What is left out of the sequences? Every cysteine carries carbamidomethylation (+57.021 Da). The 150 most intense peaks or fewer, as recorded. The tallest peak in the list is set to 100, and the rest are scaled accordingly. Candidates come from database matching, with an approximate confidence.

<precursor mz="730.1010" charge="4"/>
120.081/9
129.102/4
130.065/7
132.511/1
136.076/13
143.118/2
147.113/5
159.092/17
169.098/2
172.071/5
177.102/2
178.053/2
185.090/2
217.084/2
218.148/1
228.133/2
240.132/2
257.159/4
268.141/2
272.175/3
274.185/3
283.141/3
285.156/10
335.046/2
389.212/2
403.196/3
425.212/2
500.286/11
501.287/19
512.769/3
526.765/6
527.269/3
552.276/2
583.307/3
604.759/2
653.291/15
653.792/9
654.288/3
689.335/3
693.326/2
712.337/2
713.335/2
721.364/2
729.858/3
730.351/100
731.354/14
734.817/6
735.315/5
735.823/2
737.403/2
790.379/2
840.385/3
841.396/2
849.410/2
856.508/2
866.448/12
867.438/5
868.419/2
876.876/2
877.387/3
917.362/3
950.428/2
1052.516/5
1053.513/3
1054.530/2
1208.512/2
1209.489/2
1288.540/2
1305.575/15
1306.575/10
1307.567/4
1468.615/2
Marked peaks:
- y1, 147.113
- y3, 389.212
- y4, 552.276
- y5, 689.335
- y6, 790.379
- y10, 1208.512
- y10++, 604.759
- y11, 1305.575
- y11++, 653.291
- y12, 1468.615
- y12++, 734.817
- b7, 737.403
- b8, 866.448
- b9, 1052.516
- b9++, 526.765
- b10++, 583.307
- y1-H2O, 129.102
- y2-H2O, 257.159
- y11-NH3, 1288.540
- b2-NH3, 268.141
- b8-NH3, 849.410
- b8-NH3++, 425.212
- int GN, 172.071
- int PS, 185.090
- int NI, 228.133
- int PGQ, 283.141
- int IGN, 285.156
- immonium Y, 136.076
- immonium W, 159.092
- b9++ 13C, 527.269
- y11++ 13C, 653.792
- y11++ 13C2, 654.288
- y12++ 13C, 735.315
- y12++ 13C2, 735.823
- b9 13C, 1053.513
- y11 13C, 1306.575
- y11 13C2, 1307.567
Putative IDs: {"QRPGQGLEWIGNIYPSDSETHYNQK": "99%"}
Chemical formula: C128H189N37O42
Explained intensity: 45%
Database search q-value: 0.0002
Measured neutral mass: 2916.375 Da
Stretches of unproven order: Q1-L7, G11-I13, S16-E19, N23-Q24

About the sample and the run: The sample analysed here came from Homo sapiens. Experimental condition: strain: HEK293T; material: cell lysate; genotype: overexpression of Flag-GPX4; extract: anti-Flag immunoprecipitation. The digesting enzyme was trypsin. Instrument = LTQ Orbitrap; fragmentation = HCD.